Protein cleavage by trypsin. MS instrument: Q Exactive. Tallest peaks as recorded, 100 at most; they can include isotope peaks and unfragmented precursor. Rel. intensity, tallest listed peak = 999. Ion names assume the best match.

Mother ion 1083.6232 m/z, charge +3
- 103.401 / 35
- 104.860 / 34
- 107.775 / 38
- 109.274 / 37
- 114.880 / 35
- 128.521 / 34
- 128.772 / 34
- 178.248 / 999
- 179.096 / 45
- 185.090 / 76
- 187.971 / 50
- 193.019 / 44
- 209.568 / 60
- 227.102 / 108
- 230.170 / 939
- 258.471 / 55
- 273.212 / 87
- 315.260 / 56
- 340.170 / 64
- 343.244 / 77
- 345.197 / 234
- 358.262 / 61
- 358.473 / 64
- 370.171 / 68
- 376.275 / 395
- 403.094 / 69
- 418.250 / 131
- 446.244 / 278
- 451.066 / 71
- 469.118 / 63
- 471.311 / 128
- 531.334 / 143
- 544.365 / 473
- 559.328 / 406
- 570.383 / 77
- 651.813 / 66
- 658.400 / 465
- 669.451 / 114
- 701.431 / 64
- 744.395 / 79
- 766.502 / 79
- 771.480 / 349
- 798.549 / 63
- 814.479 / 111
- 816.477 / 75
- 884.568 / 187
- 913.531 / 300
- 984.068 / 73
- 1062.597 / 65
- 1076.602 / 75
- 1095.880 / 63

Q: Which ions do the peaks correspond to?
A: 185.090 int. PS; 227.102 int. PE; 230.170 intact tag; 345.197 b1; 358.262 y1-H2O; 370.171 int. PSAN; 376.275 y1; 418.250 a2; 446.244 b2; 531.334 a3; 544.365 y3; 559.328 b3; 658.400 b4; 701.431 b8²⁺; 744.395 int. C(+57.02)K(+229.16)PE; 771.480 b5; 814.479 b10²⁺; 816.477 y6; 884.568 b6; 913.531 y7; 984.068 b13²⁺; 1076.602 b15²⁺

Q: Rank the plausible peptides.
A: (+229.16)-DTIVLLC(+57.02)K(+229.16)PEPELNAAIPSANPAK(+229.16) (confident, 98%)

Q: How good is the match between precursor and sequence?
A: A theoretical m/z of 1083.6226 puts the error at +0.6 ppm.

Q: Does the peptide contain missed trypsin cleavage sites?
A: Missed sites: 0.